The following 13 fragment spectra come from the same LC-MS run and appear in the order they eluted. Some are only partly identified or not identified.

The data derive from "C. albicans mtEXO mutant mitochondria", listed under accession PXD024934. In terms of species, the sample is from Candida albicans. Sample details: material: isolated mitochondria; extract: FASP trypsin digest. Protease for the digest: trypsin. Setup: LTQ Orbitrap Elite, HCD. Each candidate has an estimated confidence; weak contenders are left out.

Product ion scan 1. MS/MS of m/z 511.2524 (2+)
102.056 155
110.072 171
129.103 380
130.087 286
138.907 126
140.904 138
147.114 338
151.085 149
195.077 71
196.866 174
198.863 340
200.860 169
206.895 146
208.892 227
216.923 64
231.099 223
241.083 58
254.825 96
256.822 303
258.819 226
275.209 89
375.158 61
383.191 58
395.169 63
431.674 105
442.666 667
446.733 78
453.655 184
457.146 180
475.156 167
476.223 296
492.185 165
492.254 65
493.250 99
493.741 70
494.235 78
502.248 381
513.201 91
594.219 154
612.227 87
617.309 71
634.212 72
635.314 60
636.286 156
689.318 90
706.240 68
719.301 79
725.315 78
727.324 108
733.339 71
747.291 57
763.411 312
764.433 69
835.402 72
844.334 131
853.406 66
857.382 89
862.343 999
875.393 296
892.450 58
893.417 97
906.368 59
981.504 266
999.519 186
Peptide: EESEHLKK and a sodium ion in place of a proton (+21.982 Da), position not fixed by the fragments
Reliability: 0.90
Assignments: 102.06: a1+; 110.07: immonium H; 129.10: y1-H2O+; 130.09: y1-NH3+; 147.11: y1+; 231.10: a2+; 241.08: b2-H2O+; 275.21: y2+; 446.73: y7++; 502.25: p-H2O++; 634.21: b5+; 719.30: a6+; 747.29: b6+; 763.41: y6+; 857.38: b7-H2O+; 875.39: b7+; 892.45: y7+

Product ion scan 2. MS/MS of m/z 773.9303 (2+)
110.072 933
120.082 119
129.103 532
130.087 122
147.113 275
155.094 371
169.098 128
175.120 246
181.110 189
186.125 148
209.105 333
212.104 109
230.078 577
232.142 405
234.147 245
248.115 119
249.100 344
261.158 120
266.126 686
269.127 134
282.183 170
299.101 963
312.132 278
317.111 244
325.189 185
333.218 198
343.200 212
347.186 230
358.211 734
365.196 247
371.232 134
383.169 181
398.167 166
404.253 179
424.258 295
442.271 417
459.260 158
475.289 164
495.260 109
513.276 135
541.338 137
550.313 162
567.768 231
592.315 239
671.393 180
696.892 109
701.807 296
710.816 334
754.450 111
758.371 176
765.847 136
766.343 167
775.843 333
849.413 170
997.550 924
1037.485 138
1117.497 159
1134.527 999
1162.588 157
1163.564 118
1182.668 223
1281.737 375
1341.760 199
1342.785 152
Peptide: HQVGKPIAAAINDGR
Reliability: 0.85
Competing matches: anything else (prob. 0.15)
Assignments: 110.07: immonium H; 175.12: y1+; 232.14: y2+; 248.12: b2-H2O+; 249.10: b2-NH3+; 266.13: b2+; 282.18: internal PIA; 347.19: b3-H2O+; 365.20: b3+; 424.26: internal PIAAA; 550.31: b5+; 696.89: y14-NH3++; 997.55: y10+; 1182.67: y12+; 1281.74: y13+

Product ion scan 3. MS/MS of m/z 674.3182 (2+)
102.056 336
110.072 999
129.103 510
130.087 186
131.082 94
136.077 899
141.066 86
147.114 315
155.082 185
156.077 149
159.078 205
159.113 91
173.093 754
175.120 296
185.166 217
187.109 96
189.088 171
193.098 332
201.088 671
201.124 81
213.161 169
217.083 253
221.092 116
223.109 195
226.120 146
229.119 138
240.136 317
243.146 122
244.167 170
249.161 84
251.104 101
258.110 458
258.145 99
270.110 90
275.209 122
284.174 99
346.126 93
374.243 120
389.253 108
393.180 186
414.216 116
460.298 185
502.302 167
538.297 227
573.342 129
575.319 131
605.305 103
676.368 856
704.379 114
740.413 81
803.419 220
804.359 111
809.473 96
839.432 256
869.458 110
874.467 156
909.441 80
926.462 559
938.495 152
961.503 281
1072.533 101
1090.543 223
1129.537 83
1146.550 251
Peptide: SEEMEESVIHR isolated at M+2
Reliability: 0.40
Competing matches: anything else (prob. 0.60)
Assignments: 102.06: immonium E; 110.07: immonium H; 175.12: y1+; 189.09: a2+; 217.08: b2+; 346.13: b3+; 740.41: y6+; 869.46: y7+; 1129.54: y9+

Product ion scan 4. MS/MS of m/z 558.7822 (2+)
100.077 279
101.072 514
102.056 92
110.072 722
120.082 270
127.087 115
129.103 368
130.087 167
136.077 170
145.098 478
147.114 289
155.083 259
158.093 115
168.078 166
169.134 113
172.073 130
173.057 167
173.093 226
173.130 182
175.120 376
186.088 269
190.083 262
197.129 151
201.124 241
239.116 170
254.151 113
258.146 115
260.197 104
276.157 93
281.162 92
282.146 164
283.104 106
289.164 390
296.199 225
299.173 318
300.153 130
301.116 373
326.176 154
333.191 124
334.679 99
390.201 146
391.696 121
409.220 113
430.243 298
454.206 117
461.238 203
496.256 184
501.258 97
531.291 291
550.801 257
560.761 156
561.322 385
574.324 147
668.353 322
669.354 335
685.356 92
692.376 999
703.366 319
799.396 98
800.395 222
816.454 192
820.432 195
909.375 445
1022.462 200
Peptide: N(+0.98)GQIELANEK
Reliability: 0.95
Assignments: 101.07: immonium Q; 102.06: immonium E; 129.10: y1-H2O+; 130.09: y1-NH3+; 147.11: y1+; 173.06: b2+; 258.15: y2-H2O+; 276.16: y2+; 283.10: b3-H2O+; 301.12: b3+; 390.20: y3+; 461.24: y4+; 574.32: y5+; 685.36: y6-H2O+; 703.37: y6+; 816.45: y7+

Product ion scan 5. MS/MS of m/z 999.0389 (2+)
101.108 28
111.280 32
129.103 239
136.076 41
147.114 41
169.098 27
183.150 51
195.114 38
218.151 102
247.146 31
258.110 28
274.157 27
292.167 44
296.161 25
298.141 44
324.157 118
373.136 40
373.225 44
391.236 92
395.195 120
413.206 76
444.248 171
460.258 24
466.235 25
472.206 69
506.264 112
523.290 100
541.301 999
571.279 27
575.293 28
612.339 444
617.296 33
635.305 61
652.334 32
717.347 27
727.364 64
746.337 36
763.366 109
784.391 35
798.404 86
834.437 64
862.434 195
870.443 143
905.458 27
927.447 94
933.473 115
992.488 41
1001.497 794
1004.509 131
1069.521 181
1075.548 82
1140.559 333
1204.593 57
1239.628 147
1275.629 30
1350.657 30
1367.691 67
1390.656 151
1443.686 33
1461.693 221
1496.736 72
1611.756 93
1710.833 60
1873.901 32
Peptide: KKPPVVDIDSLSPEEQSK isolated at M+1
Reliability: 0.30
Competing matches: anything else (prob. 0.70)
Assignments: 101.11: a1+; 129.10: y1-H2O+; 147.11: y1+; 717.35: y6+; 870.44: y16++; 1004.51: y9+

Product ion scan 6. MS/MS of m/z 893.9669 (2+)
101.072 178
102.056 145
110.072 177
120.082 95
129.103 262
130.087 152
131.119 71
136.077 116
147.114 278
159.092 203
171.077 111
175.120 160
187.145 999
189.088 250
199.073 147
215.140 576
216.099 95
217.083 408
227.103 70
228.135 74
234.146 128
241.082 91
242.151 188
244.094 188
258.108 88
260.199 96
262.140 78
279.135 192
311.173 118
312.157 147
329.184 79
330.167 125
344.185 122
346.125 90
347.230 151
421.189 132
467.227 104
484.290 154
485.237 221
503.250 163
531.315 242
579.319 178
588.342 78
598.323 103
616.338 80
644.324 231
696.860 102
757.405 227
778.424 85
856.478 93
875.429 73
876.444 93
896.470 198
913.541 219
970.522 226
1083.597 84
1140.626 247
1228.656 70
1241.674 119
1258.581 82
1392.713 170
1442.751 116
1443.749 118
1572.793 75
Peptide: TLESNTGINVLC(+57.02)HSIK isolated at M+1
Reliability: 0.99
Assignments: 102.06: immonium E; 110.07: immonium H; 129.10: y1-H2O+; 130.09: y1-NH3+; 147.11: y1+; 187.15: a2+; 215.14: b2+; 260.20: y2+; 312.16: internal LES-H2O; 330.17: internal LES; 344.19: b3+; 347.23: y3+; 484.29: y4+; 644.32: y5+; 757.41: y6+; 856.48: y7+; 970.52: y8+; 1083.60: y9+; 1140.63: y10+; 1241.67: y11+; 1442.75: y13+; 1443.75: y13+ iso1

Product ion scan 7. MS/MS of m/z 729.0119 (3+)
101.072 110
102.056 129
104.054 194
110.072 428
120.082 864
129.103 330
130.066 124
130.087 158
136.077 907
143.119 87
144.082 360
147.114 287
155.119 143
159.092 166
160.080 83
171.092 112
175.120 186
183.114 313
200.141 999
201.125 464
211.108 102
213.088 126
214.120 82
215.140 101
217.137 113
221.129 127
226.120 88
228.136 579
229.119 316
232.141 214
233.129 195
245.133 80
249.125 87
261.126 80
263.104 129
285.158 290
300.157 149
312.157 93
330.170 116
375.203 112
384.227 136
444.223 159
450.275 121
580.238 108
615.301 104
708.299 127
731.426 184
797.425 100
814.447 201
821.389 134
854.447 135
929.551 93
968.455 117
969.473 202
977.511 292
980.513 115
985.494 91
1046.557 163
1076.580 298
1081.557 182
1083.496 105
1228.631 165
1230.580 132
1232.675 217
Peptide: VNKDWTYYEMGPYNYIK isolated at M+1
Reliability: 0.90
Assignments: 102.06: immonium E; 104.05: immonium M; 129.10: y1-H2O+; 130.09: y1-NH3+; 136.08: immonium Y; 147.11: y1+; 159.09: immonium W; 214.12: b2+; 797.43: y6+; 854.45: y7+; 968.46: y8-NH3+; 985.49: y8+

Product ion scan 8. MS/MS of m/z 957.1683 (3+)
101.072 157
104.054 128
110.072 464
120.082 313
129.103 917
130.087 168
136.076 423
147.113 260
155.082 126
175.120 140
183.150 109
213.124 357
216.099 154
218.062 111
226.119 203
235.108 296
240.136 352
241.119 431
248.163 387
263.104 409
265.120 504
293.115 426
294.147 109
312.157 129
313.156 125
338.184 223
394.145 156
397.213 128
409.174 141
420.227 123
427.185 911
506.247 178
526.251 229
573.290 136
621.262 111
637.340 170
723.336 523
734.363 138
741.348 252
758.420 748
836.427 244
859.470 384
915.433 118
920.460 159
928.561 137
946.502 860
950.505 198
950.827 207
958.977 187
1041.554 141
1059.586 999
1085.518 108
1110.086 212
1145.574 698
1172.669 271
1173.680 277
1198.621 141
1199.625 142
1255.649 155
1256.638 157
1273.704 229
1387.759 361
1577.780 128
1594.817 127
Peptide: EYLSGVHEGLLGPLEKPQSVIDEETK isolated at M+2
Reliability: 0.99
Assignments: 101.07: immonium Q; 110.07: immonium H; 129.10: y1-H2O+; 130.09: y1-NH3+; 136.08: immonium Y; 147.11: y1+; 248.16: y2+; 265.12: a2+; 293.12: b2+; 397.21: internal GPLE; 506.25: y4+; 573.29: y10++; 637.34: y11++; 734.36: y6+; 915.43: b8+; 920.46: y8+; 950.51: p-H2O+++; 950.83: p-NH3+++; 1041.55: y19++; 1085.52: b10+; 1110.09: y20++; 1145.57: y10+; 1198.62: b11+; 1199.63: b11+ iso1; 1255.65: b12+; 1256.64: y11-NH3+; 1594.82: b15+

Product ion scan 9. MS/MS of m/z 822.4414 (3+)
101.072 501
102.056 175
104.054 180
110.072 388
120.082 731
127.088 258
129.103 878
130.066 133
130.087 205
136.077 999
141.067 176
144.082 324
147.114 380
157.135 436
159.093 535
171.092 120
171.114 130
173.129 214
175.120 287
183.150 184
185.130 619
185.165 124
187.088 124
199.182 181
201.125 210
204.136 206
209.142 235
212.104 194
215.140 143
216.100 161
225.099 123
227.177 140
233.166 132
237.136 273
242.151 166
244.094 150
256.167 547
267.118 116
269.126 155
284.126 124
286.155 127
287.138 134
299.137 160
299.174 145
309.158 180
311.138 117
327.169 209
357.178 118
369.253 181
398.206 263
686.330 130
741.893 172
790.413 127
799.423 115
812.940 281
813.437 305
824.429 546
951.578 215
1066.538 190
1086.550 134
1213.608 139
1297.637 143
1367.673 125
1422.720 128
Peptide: LAALIAEKLEDPNYDYLTNLGK isolated at M+1
Reliability: 0.85
Competing matches: anything else (prob. 0.15)
Assignments: 102.06: immonium E; 129.10: y1-H2O+; 130.09: y1-NH3+; 136.08: immonium Y; 147.11: y1+; 157.14: a2+; 185.13: b2+; 204.14: y2+; 256.17: b3+; 369.25: b4+; 1086.55: y9+; 1297.64: y11+

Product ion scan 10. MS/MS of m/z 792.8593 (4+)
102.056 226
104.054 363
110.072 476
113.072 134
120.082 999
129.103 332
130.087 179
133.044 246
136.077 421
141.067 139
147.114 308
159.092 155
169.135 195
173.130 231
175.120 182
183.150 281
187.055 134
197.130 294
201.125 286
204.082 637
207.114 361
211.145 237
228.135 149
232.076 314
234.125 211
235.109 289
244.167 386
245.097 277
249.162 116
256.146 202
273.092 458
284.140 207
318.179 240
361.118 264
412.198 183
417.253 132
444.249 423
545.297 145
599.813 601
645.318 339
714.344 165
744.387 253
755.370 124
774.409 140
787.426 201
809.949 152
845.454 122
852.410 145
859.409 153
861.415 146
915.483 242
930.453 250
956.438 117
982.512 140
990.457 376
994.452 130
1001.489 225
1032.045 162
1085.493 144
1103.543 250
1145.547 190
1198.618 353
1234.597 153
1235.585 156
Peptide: C(+57.02)AEFDLNFASVHDSFWTHAADVPQMNR isolated at M+3
Reliability: 0.85
Competing matches: C(+57.02)AEFDLN(+0.98)FASVHDSFWTHAADVPQMNR isolated at M+2 (prob. 0.05)
Assignments (top candidate): 102.06: immonium E; 104.05: immonium M; 110.07: immonium H; 120.08: immonium F; 133.04: a1+; 159.09: immonium W; 175.12: y1+; 204.08: a2+; 232.08: b2+; 361.12: b3+; 645.32: y5+; 744.39: y6+; 859.41: y7+; 930.45: y8+; 956.44: y16++; 1001.49: y9+

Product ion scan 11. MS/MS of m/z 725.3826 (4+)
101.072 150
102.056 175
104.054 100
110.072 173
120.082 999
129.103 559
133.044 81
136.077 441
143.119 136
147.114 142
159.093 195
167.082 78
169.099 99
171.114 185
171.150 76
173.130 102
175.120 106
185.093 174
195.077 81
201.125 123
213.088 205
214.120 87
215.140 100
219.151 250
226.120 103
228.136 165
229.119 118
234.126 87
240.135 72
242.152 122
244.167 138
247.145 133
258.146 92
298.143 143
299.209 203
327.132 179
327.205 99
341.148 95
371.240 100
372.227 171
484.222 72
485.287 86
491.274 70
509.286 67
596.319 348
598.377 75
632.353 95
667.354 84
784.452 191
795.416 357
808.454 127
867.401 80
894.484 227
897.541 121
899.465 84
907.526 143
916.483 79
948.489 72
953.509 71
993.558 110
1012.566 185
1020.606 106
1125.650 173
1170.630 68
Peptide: IKPENIEEFAC(+57.02)GNNFLIVWLHPQK isolated at M+2
Reliability: 0.60
Competing matches: IKPENIEEFAC(+57.02)GNN(+0.98)FLIVWLHPQK isolated at M+1 (prob. 0.15); IKPENIEEFAC(+57.02)GN(+0.98)NFLIVWLHPQK isolated at M+1 (prob. 0.15)
Assignments (top candidate): 101.07: immonium Q; 102.06: immonium E; 110.07: immonium H; 120.08: immonium F; 129.10: y1-H2O+; 133.04: immonium C(cam); 147.11: y1+; 159.09: immonium W; 258.15: y2-NH3+; 341.15: internal PEN; 372.23: y3+; 491.27: y4-H2O+; 509.29: y4+; 808.45: y6+; 907.53: y7+; 953.51: b8+; 1020.61: y8+

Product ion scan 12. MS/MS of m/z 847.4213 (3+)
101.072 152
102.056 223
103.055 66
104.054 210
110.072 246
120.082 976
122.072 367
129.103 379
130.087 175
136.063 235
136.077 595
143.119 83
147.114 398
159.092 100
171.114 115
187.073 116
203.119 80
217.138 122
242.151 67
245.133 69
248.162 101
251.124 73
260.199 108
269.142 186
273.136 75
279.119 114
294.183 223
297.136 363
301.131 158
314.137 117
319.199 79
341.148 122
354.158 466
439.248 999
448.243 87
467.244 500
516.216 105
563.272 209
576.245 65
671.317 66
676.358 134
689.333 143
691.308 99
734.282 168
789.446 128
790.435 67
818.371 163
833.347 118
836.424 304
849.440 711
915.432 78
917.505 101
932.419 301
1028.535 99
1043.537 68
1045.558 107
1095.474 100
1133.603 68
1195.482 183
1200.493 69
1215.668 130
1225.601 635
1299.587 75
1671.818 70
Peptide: HYSSTLENYTQGLQQLIDEATK isolated at M+1
Reliability: 0.99
Assignments: 101.07: immonium Q; 102.06: immonium E; 110.07: immonium H; 129.10: y1-H2O+; 130.09: y1-NH3+; 136.08: immonium Y; 147.11: y1+; 248.16: y2+; 273.14: a2+; 301.13: b2+; 319.20: y3+; 448.24: y4+; 563.27: y5+; 576.25: b5+; 671.32: b6-H2O+; 676.36: y6+; 689.33: b6+; 691.31: b12++; 789.45: y7+; 818.37: b7+; 917.51: y8+; 932.42: b8+; 1028.54: y9-NH3+; 1045.56: y9+; 1095.47: b9+; 1215.67: y11+

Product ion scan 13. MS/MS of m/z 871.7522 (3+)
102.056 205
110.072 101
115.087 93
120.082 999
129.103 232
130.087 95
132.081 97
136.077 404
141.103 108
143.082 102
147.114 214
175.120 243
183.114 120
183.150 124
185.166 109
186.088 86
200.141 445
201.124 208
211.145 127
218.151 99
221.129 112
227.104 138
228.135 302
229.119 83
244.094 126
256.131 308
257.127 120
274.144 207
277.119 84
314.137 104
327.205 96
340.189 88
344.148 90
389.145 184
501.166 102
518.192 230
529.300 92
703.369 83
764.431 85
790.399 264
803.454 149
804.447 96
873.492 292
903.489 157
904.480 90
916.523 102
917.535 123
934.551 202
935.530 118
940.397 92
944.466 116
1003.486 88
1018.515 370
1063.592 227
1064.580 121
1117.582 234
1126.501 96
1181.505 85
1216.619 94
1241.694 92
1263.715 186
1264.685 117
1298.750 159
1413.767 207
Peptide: SSVIAAMENC(+57.02)GFEVVDISENELAK isolated at M+1
Reliability: 0.90
Assignments: 102.06: immonium E; 120.08: immonium F; 129.10: y1-H2O+; 130.09: y1-NH3+; 147.11: y1+; 200.14: y2-H2O+; 201.12: y2-NH3+; 218.15: y2+; 256.13: b3-H2O+; 274.14: b3+; 529.30: b6+; 703.37: y6+; 790.40: y7+; 903.49: y8+; 1018.52: y9+; 1117.58: y10+